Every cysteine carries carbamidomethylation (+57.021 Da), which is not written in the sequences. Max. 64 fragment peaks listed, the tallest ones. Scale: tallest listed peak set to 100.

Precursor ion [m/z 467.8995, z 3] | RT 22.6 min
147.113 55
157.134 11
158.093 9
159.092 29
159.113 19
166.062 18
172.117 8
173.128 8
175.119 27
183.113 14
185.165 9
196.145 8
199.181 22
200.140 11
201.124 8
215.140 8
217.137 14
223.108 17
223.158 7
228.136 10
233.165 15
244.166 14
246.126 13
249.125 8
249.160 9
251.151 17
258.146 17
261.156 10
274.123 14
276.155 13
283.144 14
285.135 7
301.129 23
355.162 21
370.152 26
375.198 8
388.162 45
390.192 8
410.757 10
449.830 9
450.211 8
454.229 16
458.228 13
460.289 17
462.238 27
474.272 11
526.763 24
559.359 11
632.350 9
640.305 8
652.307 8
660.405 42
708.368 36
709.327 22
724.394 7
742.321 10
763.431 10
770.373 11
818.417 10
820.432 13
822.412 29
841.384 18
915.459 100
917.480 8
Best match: VSYHPADAVWEK
Assignment confidence: confident, 99%
Mods: none
Calculated monoisotopic mass: 1400.6725 Da
Precursor mass error: +3.0 ppm
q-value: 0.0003
Observed mass: 1400.677 Da
Residues whose order the peaks leave open: V1-Y3, A6-D7
Fragment assignments:
147.11 → y1
276.16 → y2
462.24 → y3
632.35 → y5
818.42 → y7
915.46 → y8
458.23 → y8^2
526.76 → y9^2
841.38 → b8
258.15 → y2-18
223.11 → y3-17^2
159.11 → a2
355.16 → internal PADA
370.15 → internal SYH-18
388.16 → internal SYH
454.23 → internal PADAV
159.09 → Imm-W
Probably co-isolated: LCTVATLR (2+, m/z 467.26): y1 175.12, b2 274.12, y4 460.29, y5 559.36, y6 660.41, y7 820.43

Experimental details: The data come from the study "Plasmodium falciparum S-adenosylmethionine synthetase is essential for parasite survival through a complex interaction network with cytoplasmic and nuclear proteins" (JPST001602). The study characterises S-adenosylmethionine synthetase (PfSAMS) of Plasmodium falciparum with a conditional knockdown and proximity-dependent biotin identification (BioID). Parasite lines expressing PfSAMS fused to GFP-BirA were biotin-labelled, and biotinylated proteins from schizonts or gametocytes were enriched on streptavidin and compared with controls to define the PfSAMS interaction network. The sample: organism: Plasmodium falciparum; strain: NF54; extract: streptavidin pull-down of biotinylated proteins; method: nanoLC-MS/MS Orbitrap Exploris 480 DDA positive mode. The proteins underwent trypsin digestion. Acquired with HCD fragmentation.